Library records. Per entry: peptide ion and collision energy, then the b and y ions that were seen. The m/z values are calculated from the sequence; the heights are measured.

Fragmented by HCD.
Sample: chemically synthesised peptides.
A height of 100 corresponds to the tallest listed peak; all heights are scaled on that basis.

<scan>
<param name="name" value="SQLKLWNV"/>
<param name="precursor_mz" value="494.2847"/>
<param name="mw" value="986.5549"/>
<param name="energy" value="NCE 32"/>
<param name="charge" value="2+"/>
<mz_array>118.086 216.098 232.129 329.182 378.724 418.208 435.745 457.277 531.293 570.361 659.388 756.440 772.472 870.483</mz_array>
<intensity_array>21 100 22 21 2 8 3 9 3 32 19 18 38 9</intensity_array>
<ann>"y1" "b2" "y2" "b3" "b6(2+)" "y3" "b7(2+)" "b4" "y4" "b5" "y5" "b6" "y6" "b7"</ann>
</scan>

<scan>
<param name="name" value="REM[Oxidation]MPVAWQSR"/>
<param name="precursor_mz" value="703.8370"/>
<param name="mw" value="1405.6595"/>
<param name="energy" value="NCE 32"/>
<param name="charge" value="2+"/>
<mz_array>175.119 286.151 390.210 564.227 576.289 647.326 760.348 831.385 843.447 974.488 1017.464 1145.523</mz_array>
<intensity_array>100 21 12 16 22 14 16 48 53 15 30 13</intensity_array>
<ann>"y1" "b2" "y3" "b4" "y4" "y5" "b6" "b7" "y7" "y8" "b8" "b9"</ann>
</scan>

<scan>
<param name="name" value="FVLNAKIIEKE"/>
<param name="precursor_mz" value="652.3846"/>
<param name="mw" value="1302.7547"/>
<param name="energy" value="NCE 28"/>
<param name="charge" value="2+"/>
<mz_array>148.060 247.144 276.155 360.228 405.198 415.753 472.774 474.271 518.282 529.316 545.308 578.850 578.858 631.366 673.403 759.461 786.487 830.498 899.571 944.541 1028.614 1057.625 1156.694 1156.709</mz_array>
<intensity_array>8 100 44 14 19 1 9 7 13 94 10 34 34 12 5 12 13 14 16 32 22 52 3 3</intensity_array>
<ann>"y1" "b2" "y2" "b3" "y3" "y7(2+)" "y8(2+)" "b4" "y4" "y9(2+)" "b5" "y10(2+)" "b10(2+)" "y5" "b6" "y6" "b7" "y7" "b8" "y8" "b9" "y9" "y10" "b10"</ann>
</scan>

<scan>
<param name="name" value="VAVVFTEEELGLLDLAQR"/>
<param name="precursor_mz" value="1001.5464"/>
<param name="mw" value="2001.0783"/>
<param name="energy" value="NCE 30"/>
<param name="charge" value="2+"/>
<mz_array>171.113 175.119 270.181 303.178 369.250 374.215 487.299 602.326 715.410 885.515 998.599 1004.494 1127.642 1256.684 1385.727 1486.775 1633.843</mz_array>
<intensity_array>37 46 86 16 22 17 49 50 48 100 43 21 38 37 31 52 45</intensity_array>
<ann>"b2" "y1" "b3" "y2" "b4" "y3" "y4" "y5" "y6" "y8" "y9" "b9" "y10" "y11" "y12" "y13" "y14"</ann>
</scan>

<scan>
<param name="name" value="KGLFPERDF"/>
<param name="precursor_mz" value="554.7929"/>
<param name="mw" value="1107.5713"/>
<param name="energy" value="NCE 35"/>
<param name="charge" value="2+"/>
<mz_array>166.086 186.124 281.113 299.208 332.158 405.693 414.740 437.214 446.276 472.253 543.329 566.257 663.310 672.372 810.378 923.462 943.500 980.484</mz_array>
<intensity_array>3 11 2 14 6 2 2 10 21 7 1 4 100 2 38 16 1 58</intensity_array>
<ann>"y1" "b2" "y2" "b3" "y5(2+)" "y6(2+)" "b7(2+)" "y3" "b4" "b8(2+)" "b5" "y4" "y5" "b6" "y6" "y7" "b8" "y8"</ann>
</scan>

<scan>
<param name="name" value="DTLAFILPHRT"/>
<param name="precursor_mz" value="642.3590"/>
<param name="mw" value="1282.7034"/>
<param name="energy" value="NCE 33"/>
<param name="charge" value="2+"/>
<mz_array>120.066 217.082 276.167 330.166 368.727 401.203 413.226 442.261 477.780 510.278 534.322 548.271 582.830 623.362 661.356 736.446 774.440 883.515 954.552 1008.551 1067.636</mz_array>
<intensity_array>1 26 8 36 1 44 5 4 3 100 2 17 1 52 5 48 1 55 37 1 5</intensity_array>
<ann>"y1" "b2" "y2" "b3" "y6(2+)" "b4" "y3" "y7(2+)" "y8(2+)" "y4" "y9(2+)" "b5" "b10(2+)" "y5" "b6" "y6" "b7" "y7" "y8" "b9" "y9"</ann>
</scan>

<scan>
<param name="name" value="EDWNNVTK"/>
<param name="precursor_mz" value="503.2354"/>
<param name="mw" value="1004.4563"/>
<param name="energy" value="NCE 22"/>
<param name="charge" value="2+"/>
<mz_array>147.113 245.077 248.160 347.229 381.201 431.156 438.714 461.272 545.199 575.315 659.242 758.310 761.394 876.421</mz_array>
<intensity_array>63 23 100 36 50 3 8 59 1 93 1 3 56 10</intensity_array>
<ann>"y1" "b2" "y2" "y3" "y6(2+)" "b3" "y7(2+)" "y4" "b4" "y5" "b5" "b6" "y6" "y7"</ann>
</scan>

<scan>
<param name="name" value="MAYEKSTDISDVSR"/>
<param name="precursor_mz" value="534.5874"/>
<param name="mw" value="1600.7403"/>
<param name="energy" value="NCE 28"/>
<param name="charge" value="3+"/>
<mz_array>203.085 262.151 282.143 338.685 361.219 366.148 396.198 463.700 476.246 495.191 520.242 554.286 563.278 563.758 618.807 621.271 623.286 676.362 700.339 710.318 735.857 791.389 811.365 892.437 926.392 979.469 1039.476 1107.564 1236.607</mz_array>
<intensity_array>32 8 5 2 20 2 1 9 26 3 3 28 78 2 15 1 1 16 100 2 93 8 2 9 30 25 5 6 2</intensity_array>
<ann>"b2" "y2" "y5(2+)" "y6(2+)" "y3" "b3" "y7(2+)" "b8(2+)" "y4" "b4" "b9(2+)" "y10(2+)" "y5" "b10(2+)" "y11(2+)" "b11(2+)" "b5" "y6" "y12(2+)" "b6" "y13(2+)" "y7" "b7" "y8" "b8" "y9" "b9" "y10" "y11"</ann>
</scan>

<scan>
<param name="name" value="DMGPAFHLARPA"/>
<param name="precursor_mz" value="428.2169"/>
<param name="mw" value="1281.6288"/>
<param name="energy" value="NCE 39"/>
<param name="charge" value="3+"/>
<mz_array>187.108 247.075 332.698 343.209 406.232 414.246 441.751 490.277 518.788 527.330 664.389 811.457 882.494</mz_array>
<intensity_array>83 12 49 15 12 67 5 7 11 100 82 32 32</intensity_array>
<ann>"y2" "b2" "y6(2+)" "y3" "y7(2+)" "y4" "y8(2+)" "y9(2+)" "y10(2+)" "y5" "y6" "y7" "y8"</ann>
</scan>

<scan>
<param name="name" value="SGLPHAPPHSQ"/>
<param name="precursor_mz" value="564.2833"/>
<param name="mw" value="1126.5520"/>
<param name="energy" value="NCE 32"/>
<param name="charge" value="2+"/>
<mz_array>145.061 147.076 234.108 258.145 330.677 355.198 371.167 379.203 387.188 435.714 447.733 468.220 491.249 492.257 520.767 563.294 565.273 636.310 660.346 757.399 773.369 870.422 894.458 981.490</mz_array>
<intensity_array>1 5 25 7 2 3 9 1 23 100 15 9 13 12 2 27 73 31 4 5 9 17 7 1</intensity_array>
<ann>"b2" "y1" "y2" "b3" "b7(2+)" "b4" "y3" "b8(2+)" "y7(2+)" "y8(2+)" "b9(2+)" "y4" "b10(2+)" "b5" "y10(2+)" "b6" "y5" "y6" "b7" "b8" "y7" "y8" "b9" "b10"</ann>
</scan>

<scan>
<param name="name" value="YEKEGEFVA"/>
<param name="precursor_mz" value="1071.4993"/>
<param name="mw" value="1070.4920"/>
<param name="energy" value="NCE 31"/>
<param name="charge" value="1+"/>
<mz_array>293.113 421.208 550.251 736.315 779.393 883.383 982.452</mz_array>
<intensity_array>44 26 100 66 60 78 67</intensity_array>
<ann>"b2" "b3" "b4" "b6" "y7" "b7" "b8"</ann>
</scan>

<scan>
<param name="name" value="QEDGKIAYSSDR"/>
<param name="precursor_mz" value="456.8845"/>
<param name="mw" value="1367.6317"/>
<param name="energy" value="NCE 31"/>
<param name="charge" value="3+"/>
<mz_array>175.119 232.609 258.108 290.146 314.140 377.178 430.157 464.210 470.248 498.759 556.273 558.252 620.794 627.273 698.310 811.394</mz_array>
<intensity_array>24 2 2 6 3 28 2 100 3 7 9 1 2 73 68 20</intensity_array>
<ann>"y1" "y4(2+)" "b2" "y2" "y5(2+)" "y3" "b4" "y4" "y8(2+)" "y9(2+)" "y10(2+)" "b5" "y11(2+)" "y5" "y6" "y7"</ann>
</scan>

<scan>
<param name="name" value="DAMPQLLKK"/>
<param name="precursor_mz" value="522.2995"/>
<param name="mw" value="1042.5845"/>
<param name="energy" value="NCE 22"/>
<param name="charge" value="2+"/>
<mz_array>147.113 187.071 275.208 318.112 363.747 388.292 415.165 429.267 449.247 464.786 501.376 629.434 656.307 726.487 769.391 857.528 897.486</mz_array>
<intensity_array>7 20 5 21 23 2 1 36 1 21 2 2 3 100 7 9 1</intensity_array>
<ann>"y1" "b2" "y2" "b3" "y6(2+)" "y3" "b4" "y7(2+)" "b8(2+)" "y8(2+)" "y4" "y5" "b6" "y6" "b7" "y7" "b8"</ann>
</scan>